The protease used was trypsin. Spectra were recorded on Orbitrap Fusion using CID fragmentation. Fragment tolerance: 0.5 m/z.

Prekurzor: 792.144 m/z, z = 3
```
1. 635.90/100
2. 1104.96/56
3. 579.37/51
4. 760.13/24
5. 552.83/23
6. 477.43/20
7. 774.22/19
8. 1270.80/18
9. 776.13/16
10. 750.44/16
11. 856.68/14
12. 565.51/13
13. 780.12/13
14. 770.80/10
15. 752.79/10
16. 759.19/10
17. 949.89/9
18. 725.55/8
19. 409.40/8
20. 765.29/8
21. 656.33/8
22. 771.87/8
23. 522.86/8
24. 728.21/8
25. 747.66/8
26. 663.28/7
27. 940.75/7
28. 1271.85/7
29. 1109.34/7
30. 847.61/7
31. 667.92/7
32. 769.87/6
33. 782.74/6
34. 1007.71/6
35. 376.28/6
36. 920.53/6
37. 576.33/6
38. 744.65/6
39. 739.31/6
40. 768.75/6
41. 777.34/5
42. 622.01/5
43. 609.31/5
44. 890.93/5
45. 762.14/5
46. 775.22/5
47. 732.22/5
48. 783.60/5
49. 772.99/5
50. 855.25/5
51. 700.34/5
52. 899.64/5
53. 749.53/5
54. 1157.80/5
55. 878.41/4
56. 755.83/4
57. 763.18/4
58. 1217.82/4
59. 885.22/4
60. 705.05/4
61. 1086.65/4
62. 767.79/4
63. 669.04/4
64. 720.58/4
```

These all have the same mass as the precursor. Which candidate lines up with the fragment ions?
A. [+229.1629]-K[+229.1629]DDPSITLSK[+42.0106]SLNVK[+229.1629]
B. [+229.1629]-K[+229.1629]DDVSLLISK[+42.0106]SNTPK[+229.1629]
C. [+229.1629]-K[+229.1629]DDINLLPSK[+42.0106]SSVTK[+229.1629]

Final answer: C, [+229.1629]-K[+229.1629]DDINLLPSK[+42.0106]SSVTK[+229.1629]. b and y ions with a match: 2 for A, 3 for B and 21 for C.

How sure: firm, 99%
Fragment ions: y1 +K[+229.1629] at 376.28, y2 +T at 477.43, y3 +V at 576.33, y5 +SS at 750.44, y6 +K[+42.0106] at 920.53, y7 +S at 1007.71, y8 +P at 1104.96, y8++ at 552.83, y9 +L at 1217.82, b3++ +[+229.1629]-K[+229.1629]DD at 409.40, b5++ +IN at 522.86, b6 +L at 1157.80, b6++ at 579.37, b7 +L at 1270.80, b7++ at 635.90, b9++ +PS at 728.21, b11++ +K[+42.0106]S at 856.68, b13++ +SV at 949.89, y12-H2O++ at 770.80, b7 M+1 at 1271.85